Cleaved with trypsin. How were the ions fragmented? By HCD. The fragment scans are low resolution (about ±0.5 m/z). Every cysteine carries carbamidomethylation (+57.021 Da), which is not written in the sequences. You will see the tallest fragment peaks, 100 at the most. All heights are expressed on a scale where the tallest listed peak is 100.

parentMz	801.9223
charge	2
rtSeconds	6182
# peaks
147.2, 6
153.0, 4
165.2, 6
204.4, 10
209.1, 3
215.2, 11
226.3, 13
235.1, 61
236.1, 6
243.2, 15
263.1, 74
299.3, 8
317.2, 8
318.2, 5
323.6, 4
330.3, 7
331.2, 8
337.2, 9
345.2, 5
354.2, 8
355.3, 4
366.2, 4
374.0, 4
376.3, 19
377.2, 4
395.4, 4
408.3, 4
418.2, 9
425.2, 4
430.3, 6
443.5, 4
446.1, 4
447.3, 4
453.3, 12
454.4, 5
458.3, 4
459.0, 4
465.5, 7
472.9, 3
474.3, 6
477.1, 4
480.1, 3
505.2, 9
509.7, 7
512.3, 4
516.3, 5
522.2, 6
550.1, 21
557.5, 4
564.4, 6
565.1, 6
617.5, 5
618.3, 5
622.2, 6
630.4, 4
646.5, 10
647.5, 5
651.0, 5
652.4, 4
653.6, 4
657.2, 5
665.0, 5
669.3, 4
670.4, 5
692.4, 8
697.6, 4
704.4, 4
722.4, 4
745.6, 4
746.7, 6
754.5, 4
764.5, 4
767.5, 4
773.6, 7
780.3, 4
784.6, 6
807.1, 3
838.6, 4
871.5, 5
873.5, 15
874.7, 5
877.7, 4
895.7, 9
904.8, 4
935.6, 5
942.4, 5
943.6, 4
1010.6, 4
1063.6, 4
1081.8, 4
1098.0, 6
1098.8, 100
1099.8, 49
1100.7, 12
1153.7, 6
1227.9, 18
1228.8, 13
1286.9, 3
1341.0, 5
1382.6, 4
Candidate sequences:
#1 DFIEPQQVSELLGK (99%)
PTMs: none; Elemental formula: C72H115N17O24; Calculated mass: 1601.8301 Da; Precursor error: -0.0 ppm; Intensity explained: 51%; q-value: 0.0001; Species: Deinococcus radiodurans; Order not shown by the fragments: D1-F2, P5-Q6, S9-E10
Marked peaks:
- 147.2: y1
- 204.4: y2
- 317.2: y3
- 430.3: y4
- 646.5: y6
- 745.6: y7
- 873.5: y8
- 1098.8: y10
- 550.1: y10(2+)
- 1227.9: y11
- 1341.0: y12
- 263.1: b2
- 376.3: b3
- 505.2: b4
- 1286.9: b11
- 299.3: y3-H2O
- 235.1: a2
- 377.2: b3 13C
- 647.5: y6 13C
- 874.7: y8 13C
- 1099.8: y10 13C
- 1228.8: y11 13C